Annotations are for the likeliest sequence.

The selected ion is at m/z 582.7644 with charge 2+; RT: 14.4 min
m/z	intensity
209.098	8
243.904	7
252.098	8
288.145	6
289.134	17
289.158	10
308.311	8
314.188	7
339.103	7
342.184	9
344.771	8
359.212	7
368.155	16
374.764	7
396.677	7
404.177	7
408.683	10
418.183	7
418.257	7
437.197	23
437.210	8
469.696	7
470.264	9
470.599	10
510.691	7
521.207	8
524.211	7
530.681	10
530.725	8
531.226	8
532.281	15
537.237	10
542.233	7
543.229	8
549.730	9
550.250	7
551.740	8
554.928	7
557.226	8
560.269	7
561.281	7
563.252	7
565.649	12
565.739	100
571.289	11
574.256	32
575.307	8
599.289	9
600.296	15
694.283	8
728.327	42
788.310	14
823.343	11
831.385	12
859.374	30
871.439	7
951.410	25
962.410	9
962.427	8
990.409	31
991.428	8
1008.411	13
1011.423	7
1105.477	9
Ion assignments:
- 437.197: y3 +MMR
- 823.343: y6 +QEE
- 951.410: y7 +Q
- 342.184: b2 +(+57.02)-RQ
- 599.289: b4 +QE
- 728.327: b5 +E
- 859.374: b6 +M
- 990.409: b7 +M
- 289.134: y2-NH3
- 314.188: a2
- 571.289: a4
- 962.410: a7
- 574.256: prec-NH3++
Peptide: (+57.02)-RQQEEMMR
Match confidence: weak

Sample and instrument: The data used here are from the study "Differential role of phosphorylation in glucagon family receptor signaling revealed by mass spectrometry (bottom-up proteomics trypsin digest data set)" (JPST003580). Sample organism: Homo sapiens. The study asks which C-terminal tail residues of glucagon-family class B1 GPCRs (GCGR, GIPR, GLP-1R) become phosphorylated after agonist stimulation. In this bottom-up dataset, HEK293-derived cells transiently expressing FLAG-tagged GCGR or GIPR were stimulated for 10 min with 1 µM native peptide agonist or DMSO vehicle. In a further GCGR experiment, cells were treated with a biotinylated agonist or antagonist and the receptor was enriched on streptavidin. Receptors were immunoprecipitated or enriched and digested with trypsin for phosphopeptide quantification. Sample conditions: strain: FreeStyle 293-F; material: cells; treatment: biotinylated GCGR antagonist; dose: 1 µM; time: 10 min. Digestion: trypsin.